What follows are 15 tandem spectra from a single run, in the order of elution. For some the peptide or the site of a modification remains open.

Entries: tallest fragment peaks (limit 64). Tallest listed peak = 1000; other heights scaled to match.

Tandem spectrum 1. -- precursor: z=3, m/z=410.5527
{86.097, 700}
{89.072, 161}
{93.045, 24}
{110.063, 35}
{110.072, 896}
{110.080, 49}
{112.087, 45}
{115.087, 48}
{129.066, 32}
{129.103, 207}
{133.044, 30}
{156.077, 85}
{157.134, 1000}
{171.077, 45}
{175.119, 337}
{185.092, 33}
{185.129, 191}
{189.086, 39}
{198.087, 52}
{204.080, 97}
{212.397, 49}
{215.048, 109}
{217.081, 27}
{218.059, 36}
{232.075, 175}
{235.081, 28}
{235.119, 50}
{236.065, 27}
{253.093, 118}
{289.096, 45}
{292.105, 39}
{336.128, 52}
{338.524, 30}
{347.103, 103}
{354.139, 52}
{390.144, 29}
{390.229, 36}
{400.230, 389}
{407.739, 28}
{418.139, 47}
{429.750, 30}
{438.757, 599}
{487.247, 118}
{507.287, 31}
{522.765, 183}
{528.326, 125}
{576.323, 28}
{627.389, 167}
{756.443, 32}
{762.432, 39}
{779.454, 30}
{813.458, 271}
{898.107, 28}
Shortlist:
#1 TDHPSVVYRR (0.90)
Formula: C53H84N18O16
Fragment assignments: 110.072 -> immonium H, 438.757 -> y(7)^2, 175.119 -> y(1), 336.128 -> b(3)-H2O, 354.139 -> b(3), 112.087 -> immonium R-NH3, 189.086 -> a(2), 762.432 -> y(6)-NH3, 390.229 -> y(6)^2, 507.287 -> y(8)^2, 429.750 -> y(7)-H2O^2, 779.454 -> y(6), 338.524 -> y(8)^3, 576.323 -> y(4)-NH3, 217.081 -> b(2)

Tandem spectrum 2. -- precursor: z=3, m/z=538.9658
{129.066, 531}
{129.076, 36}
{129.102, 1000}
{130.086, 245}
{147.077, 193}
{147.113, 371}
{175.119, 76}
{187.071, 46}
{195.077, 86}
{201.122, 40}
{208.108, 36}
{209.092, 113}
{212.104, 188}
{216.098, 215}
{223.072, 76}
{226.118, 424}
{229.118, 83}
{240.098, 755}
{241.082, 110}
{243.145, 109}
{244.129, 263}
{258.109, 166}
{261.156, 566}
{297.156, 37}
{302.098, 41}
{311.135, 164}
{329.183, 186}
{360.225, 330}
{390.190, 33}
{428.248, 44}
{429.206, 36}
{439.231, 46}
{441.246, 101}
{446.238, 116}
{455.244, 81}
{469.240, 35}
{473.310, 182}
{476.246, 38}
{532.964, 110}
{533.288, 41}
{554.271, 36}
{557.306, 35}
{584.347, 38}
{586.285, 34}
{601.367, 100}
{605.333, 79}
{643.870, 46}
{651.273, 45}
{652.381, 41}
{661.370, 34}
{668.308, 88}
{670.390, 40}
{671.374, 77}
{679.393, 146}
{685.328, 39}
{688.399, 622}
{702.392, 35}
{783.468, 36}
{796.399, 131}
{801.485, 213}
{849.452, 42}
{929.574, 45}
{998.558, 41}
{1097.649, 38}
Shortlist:
#1 EQADKNKLSQIVNK (0.99)
Formula: C68H119N21O24
Fragment assignments: 129.102 -> y(1)-H2O, 240.098 -> b(2)-H2O, 688.399 -> y(6), 261.156 -> y(2), 147.113 -> y(1), 360.225 -> y(3), 244.129 -> y(2)-NH3, 130.086 -> y(1)-NH3, 216.098 -> SQ internal, 801.485 -> y(7), 329.183 -> LSQ internal, 473.310 -> y(4), 258.109 -> b(2), 311.135 -> b(3)-H2O, 679.393 -> y(12)^2, 796.399 -> b(7)-H2O, 532.964 -> precursor-H2O^3, 241.082 -> b(2)-NH3, 243.145 -> y(2)-H2O, 601.367 -> y(5), 455.244 -> b(8)-H2O^2, 671.374 -> y(6)-NH3, 643.870 -> y(11)^2, 187.071 -> AD internal, 929.574 -> y(8), 428.248 -> SQIV internal, 533.288 -> precursor-NH3^3, 201.122 -> LS internal, 670.390 -> y(6)-H2O, 429.206 -> ADKN internal, 783.468 -> y(7)-H2O

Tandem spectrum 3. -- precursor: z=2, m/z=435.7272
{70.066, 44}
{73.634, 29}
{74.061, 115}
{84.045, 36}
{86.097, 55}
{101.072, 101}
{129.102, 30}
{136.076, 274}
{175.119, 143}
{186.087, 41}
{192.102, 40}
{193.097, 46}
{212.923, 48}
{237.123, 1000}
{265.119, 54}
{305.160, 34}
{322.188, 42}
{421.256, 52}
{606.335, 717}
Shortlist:
#1 TYGQVFR (0.99)
Formula: C40H59N11O11
Fragment assignments: 237.123 -> a(2), 606.335 -> y(5), 136.076 -> immonium Y, 175.119 -> y(1), 74.061 -> a(1), 101.072 -> immonium Q, 265.119 -> b(2), 421.256 -> y(3), 322.188 -> y(2), 186.087 -> GQ internal, 84.045 -> immonium Q-NH3, 305.160 -> y(2)-NH3

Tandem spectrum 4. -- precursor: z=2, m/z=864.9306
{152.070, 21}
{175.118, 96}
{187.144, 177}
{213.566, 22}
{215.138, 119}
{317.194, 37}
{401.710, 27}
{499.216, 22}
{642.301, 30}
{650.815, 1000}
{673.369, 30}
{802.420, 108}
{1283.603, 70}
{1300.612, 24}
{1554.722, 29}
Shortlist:
#1 TLVDPNATDEAREAAR (0.90)
Formula: C70H117N23O28
Fragment assignments: 650.815 -> y(12)^2, 187.144 -> a(2), 215.138 -> b(2), 802.420 -> y(7), 175.118 -> y(1), 1283.603 -> b(12), 317.194 -> y(3), 642.301 -> y(12)-NH3^2, 673.369 -> y(6), 1554.722 -> b(15), 1300.612 -> y(12), 499.216 -> PNATD internal

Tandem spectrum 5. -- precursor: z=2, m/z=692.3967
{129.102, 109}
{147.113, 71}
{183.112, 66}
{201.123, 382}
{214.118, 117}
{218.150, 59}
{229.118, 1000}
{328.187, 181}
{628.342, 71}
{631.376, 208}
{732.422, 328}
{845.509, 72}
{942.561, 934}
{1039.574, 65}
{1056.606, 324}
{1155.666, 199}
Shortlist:
#1 VEVNPLTGIDKAK (0.99)
Formula: C61H106N16O20
Fragment assignments: 229.118 -> b(2), 942.561 -> y(9), 201.123 -> a(2), 732.422 -> y(7), 1056.606 -> y(10), 631.376 -> y(6), 1155.666 -> y(11), 328.187 -> b(3), 214.118 -> VN internal, 129.102 -> y(1)-H2O, 845.509 -> y(8), 147.113 -> y(1), 1039.574 -> y(10)-NH3, 218.150 -> y(2)

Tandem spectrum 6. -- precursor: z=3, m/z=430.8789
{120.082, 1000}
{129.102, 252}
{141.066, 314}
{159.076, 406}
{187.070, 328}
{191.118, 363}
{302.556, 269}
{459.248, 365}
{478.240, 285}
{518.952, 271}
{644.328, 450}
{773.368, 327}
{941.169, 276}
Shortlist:
#1 GELAFENAHFR (0.90)
Formula: C58H83N17O17
Fragment assignments: 120.082 -> immonium F, 644.328 -> y(5), 159.076 -> a(2), 459.248 -> y(3), 187.070 -> b(2), 773.368 -> y(6)

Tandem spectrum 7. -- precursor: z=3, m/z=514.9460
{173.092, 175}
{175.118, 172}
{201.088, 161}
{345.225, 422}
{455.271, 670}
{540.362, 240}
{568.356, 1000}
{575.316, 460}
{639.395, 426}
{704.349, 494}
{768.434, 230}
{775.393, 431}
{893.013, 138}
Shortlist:
#1 RNALIAEAETEVAR (0.99)
Formula: C64H111N21O23
Fragment assignments: 568.356 -> b(5), 455.271 -> b(4), 704.349 -> y(6), 575.316 -> y(5), 775.393 -> y(7), 639.395 -> b(6), 345.225 -> y(3), 540.362 -> a(5), 768.434 -> b(7), 173.092 -> AE-CO internal, 175.118 -> y(1), 201.088 -> AE internal

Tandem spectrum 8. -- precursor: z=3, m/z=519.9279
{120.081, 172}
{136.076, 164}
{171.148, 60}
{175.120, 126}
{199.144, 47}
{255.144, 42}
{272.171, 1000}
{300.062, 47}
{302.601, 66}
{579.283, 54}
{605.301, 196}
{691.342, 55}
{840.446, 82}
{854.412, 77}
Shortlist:
#1 VGKDFSGYVAFDPR (0.90)
Formula: C72H104N18O21
Fragment assignments: 272.171 -> y(2), 605.301 -> y(5), 120.081 -> immonium F, 136.076 -> immonium Y, 175.120 -> y(1), 854.412 -> b(8), 691.342 -> b(7), 255.144 -> y(2)-NH3

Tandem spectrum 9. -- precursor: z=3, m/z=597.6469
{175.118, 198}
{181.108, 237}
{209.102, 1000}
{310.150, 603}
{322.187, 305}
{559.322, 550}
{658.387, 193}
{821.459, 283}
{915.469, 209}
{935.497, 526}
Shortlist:
#1 TAHPGAHALNYVEAIAR (0.90)
Formula: C79H123N25O23
Fragment assignments: 209.102 -> AH internal, 310.150 -> b(3), 559.322 -> y(5), 935.497 -> y(8), 322.187 -> HAL internal, 821.459 -> y(7), 181.108 -> AH-CO internal, 175.118 -> y(1), 658.387 -> y(6)

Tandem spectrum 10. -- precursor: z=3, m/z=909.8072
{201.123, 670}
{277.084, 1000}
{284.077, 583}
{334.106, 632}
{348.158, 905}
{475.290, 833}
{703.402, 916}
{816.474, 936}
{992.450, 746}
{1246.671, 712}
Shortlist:
#1 SIM[+15.9949]EGIQYSTINKDTTLLVEQSIK (0.90)
Formula: C118H199N29O42S
Fragment assignments: 277.084 -> M[+15.9949]E internal, 816.474 -> y(7), 703.402 -> y(6), 348.158 -> b(3), 475.290 -> y(4), 1246.671 -> y(11), 201.123 -> b(2), 334.106 -> M[+15.9949]EG internal

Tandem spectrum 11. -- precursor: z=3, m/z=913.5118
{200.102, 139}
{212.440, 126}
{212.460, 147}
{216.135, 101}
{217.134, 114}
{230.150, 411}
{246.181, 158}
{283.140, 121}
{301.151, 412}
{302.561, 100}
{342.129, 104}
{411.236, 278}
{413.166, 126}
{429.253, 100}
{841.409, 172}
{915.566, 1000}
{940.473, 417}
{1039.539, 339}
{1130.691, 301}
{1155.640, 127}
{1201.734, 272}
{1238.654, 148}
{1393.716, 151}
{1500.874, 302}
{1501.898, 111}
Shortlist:
#1 AGATKPDEAVVAQGLEASKPFIAQLVK (0.90)
Formula: C123H204N32O38
Fragment assignments: 915.566 -> y(8), 940.473 -> b(10), 301.151 -> b(4), 230.150 -> TK internal, 1039.539 -> b(11), 1500.874 -> y(14), 1130.691 -> y(10), 411.236 -> b(5)-H2O, 1201.734 -> y(11), 841.409 -> b(9), 246.181 -> y(2), 1238.654 -> b(13), 200.102 -> b(3), 1155.640 -> y(22)^2, 413.166 -> PDEA internal, 283.140 -> b(4)-H2O, 342.129 -> PDE internal, 216.135 -> SK internal

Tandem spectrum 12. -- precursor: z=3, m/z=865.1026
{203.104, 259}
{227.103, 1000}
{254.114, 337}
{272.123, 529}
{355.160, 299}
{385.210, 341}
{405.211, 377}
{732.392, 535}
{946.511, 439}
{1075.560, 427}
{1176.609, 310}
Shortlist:
#1 TTSLPEFPAGEVSTTETIDLVTER (0.90)
Formula: C112H181N27O43
Fragment assignments: 227.103 -> PE internal, 732.392 -> y(6), 272.123 -> b(3)-H2O, 946.511 -> y(8), 1075.560 -> y(9), 405.211 -> y(3), 385.210 -> b(4)-H2O, 1176.609 -> y(10), 355.160 -> PAGE internal, 203.104 -> b(2)

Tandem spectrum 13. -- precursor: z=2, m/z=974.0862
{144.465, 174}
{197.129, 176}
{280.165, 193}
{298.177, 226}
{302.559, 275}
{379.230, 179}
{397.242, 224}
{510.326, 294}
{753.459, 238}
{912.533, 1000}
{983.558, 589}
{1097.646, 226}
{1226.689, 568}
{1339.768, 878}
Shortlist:
#1 LVPVTVIELAPNVVTQVR (0.60)
Fragment assignments: 912.533 -> y(8), 983.558 -> y(9), 510.326 -> b(5), 298.177 -> PVT internal, 397.242 -> VPVT internal, 280.165 -> PVT-H2O internal

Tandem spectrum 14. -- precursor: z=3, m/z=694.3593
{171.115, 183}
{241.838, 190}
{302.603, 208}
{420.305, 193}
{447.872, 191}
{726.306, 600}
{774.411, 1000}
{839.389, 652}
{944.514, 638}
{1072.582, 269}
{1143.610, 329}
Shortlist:
#1 NPEADAQLVAQGIAEQLSAR (0.90)
Formula: C87H145N27O32
Fragment assignments: 774.411 -> y(7), 839.389 -> b(8), 944.514 -> y(9), 726.306 -> b(7), 1143.610 -> y(11), 1072.582 -> y(10), 171.115 -> VA internal

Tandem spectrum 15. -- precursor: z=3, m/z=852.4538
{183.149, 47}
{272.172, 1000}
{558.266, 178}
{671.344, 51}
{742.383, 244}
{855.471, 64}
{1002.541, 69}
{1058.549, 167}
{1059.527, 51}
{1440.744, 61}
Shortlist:
#1 STVDGTLRDLPLDGLFIAIGNDPR (0.90)
Formula: C112H183N31O37
Fragment assignments: 272.172 -> y(2), 742.383 -> y(7), 558.266 -> y(5), 1058.549 -> b(10), 1002.541 -> y(9), 855.471 -> y(8), 1440.744 -> b(14), 671.344 -> y(6)

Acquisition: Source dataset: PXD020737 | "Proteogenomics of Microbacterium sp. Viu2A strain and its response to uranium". Species sampled: Microbacterium sp. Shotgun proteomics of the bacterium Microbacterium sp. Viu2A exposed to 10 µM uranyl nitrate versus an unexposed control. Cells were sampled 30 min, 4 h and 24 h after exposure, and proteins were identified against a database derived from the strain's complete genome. Conditions of this sample: strain: Viu2A. Proteolysis was carried out with trypsin. The spectra were recorded on Q Exactive HF.